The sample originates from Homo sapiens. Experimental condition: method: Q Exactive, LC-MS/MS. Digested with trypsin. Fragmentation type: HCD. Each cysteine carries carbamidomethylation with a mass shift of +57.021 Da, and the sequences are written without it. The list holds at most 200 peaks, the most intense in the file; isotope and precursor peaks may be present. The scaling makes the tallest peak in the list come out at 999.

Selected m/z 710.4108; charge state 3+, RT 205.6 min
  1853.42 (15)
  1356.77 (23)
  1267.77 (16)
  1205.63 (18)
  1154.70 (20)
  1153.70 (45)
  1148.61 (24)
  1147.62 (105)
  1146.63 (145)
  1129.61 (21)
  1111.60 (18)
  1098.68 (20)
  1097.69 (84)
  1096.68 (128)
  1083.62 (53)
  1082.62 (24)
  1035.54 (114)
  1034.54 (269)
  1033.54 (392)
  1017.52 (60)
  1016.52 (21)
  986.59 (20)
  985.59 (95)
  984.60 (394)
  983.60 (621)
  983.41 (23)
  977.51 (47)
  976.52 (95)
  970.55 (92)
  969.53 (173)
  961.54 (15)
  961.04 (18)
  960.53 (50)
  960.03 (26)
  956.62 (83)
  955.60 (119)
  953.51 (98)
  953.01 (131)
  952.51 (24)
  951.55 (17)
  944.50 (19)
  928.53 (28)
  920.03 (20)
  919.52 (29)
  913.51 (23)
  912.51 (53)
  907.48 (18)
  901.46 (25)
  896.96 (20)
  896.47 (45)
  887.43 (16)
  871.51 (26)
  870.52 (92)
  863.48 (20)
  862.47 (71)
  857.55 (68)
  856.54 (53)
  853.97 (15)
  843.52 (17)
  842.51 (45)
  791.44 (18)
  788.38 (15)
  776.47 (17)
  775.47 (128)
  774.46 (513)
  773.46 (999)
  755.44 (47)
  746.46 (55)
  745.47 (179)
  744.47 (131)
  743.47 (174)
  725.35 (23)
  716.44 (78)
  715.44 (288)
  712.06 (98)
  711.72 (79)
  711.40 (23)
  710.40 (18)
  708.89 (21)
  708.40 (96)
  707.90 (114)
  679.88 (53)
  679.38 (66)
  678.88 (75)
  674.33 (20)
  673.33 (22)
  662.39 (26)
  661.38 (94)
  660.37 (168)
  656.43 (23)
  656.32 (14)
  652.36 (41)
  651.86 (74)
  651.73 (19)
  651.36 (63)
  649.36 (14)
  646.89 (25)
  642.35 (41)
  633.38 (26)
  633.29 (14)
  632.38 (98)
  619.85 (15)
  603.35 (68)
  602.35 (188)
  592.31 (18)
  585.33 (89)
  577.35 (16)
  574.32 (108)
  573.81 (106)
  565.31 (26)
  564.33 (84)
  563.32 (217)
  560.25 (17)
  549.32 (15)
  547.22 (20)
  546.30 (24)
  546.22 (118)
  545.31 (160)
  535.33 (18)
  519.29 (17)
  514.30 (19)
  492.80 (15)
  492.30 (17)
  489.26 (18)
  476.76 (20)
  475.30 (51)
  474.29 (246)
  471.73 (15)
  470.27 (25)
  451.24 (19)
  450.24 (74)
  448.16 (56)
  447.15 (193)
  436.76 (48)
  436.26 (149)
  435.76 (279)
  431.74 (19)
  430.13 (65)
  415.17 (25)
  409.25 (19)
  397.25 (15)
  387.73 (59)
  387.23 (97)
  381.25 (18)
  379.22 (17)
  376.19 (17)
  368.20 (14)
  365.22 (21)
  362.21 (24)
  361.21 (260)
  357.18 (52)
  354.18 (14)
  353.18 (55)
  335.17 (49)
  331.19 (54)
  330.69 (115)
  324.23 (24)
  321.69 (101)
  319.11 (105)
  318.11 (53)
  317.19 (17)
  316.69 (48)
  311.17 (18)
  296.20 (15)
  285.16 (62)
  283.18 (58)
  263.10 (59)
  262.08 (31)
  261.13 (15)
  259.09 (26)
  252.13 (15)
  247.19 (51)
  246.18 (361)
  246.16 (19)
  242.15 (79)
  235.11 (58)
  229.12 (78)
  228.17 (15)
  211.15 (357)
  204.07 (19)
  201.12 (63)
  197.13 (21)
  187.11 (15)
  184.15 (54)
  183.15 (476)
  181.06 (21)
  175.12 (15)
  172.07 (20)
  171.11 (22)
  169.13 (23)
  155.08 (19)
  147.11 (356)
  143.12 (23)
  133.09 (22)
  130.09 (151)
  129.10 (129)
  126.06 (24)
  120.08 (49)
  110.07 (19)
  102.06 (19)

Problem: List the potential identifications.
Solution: LPPGPTPLPIIGNM(+15.99)LQIDVK (90%) / PLPGPTPLPIIGNM(+15.99)LQIDVK (10%)
The peaks leave doubt about the order of one residue pair.

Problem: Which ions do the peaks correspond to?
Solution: 129.10 y1-H2O; 130.09 y1-NH3; 143.12 internal-IG-CO; 147.11 y1; 155.08 internal-PG; 171.11 internal-IG; 172.07 internal-GN; 183.15 a2; 184.15 a2 M+1; 201.12 internal-ID-CO; 211.15 b2; 228.17 y2-H2O; 229.12 internal-ID; 242.15 internal-LQ; 246.18 y2; 247.19 y2 M+1; 252.13 internal-PPG; 261.13 internal-M(+15.99)L; 262.08 internal-NM(+15.99); 285.16 internal-IGN; 319.11 internal-GNM(+15.99); 324.23 internal-LPI; 353.18 internal-PGPT; 357.18 internal-QID; 361.21 y3; 362.21 y3 M+1; 365.22 b4; 381.25 internal-PIIG; 409.25 internal-PTPL; 431.74 y7++; 450.24 internal-PPGPT; 451.24 internal-PPGPT M+1; 474.29 y4; 475.30 y4 M+1; 535.33 a6; 545.31 b6-H2O; 563.32 b6; 564.33 b6 M+1; 565.31 y10-NH3++; 573.81 y10++; 574.32 y10++ M+1; 585.33 y5-NH3; 602.35 y5; 632.38 a7; 633.38 a7 M+1; 646.89 y12-CH4SO++; 660.37 b7; 661.38 b7 M+1; 678.88 y12++; 679.38 y12++ M+1; 679.88 y12++ M+2; 715.44 y6; 716.44 y6 M+1; 745.47 a8; 755.44 b8-H2O; 773.46 b8; 774.46 b8 M+1; 775.47 b8 M+2; 776.47 b8 M+3; 862.47 y7; 870.52 b9; 955.60 a10; 956.62 a10 M+1; 960.03 y18++; 960.53 y18++ M+1; 961.04 y18++ M+2; 961.54 y18++ M+3; 976.52 y8; 983.60 b10; 984.60 b10 M+1; 1016.52 y9-NH3; 1033.54 y9; 1034.54 y9 M+1; 1035.54 y9 M+2; 1082.62 y10-CH4SO; 1096.68 b11; 1097.69 b11 M+1; 1129.61 y10-NH3; 1146.63 y10; 1153.70 b12; 1154.70 b12 M+1; 1356.77 y12

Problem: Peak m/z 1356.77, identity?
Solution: The ion y12 accounts for m/z 1356.77: the last 12 residues (PIIGNMLQIDVK), charge 1+.

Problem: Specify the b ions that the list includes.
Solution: b2, b4, b6, b7, b8, b9, b10, b11 and b12.